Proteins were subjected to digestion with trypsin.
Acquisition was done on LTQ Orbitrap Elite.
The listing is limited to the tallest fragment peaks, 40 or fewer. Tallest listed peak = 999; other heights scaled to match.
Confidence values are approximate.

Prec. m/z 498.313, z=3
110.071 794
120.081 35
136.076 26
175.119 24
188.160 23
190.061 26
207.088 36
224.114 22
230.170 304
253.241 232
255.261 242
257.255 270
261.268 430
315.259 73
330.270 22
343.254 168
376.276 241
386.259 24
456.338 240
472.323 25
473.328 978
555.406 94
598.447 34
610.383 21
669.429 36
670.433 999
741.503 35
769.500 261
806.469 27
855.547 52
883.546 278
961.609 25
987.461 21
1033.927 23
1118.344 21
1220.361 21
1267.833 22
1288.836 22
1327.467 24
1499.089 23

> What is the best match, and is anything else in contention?
(tmt)-LLVDVNHPK(tmt) - 99%

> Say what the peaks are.
b4 670.433, y2 473.328, imm. H 110.071, whole tag 230.170, b6 883.546, b5 769.500, y1 376.276, b2 456.338, b1 343.254, b3 555.406, a1 315.259, a6 855.547, a5 741.503, y5-NH3 806.469, y3 610.383

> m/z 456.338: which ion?
That's b2 at m/z 456.338, in other words the first 2 residues (LL), charge 1+.

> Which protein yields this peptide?
DNA-directed RNA polymerase subunit (MGAL_10B044022, A0A8B6E6U3), residues 113 to 121.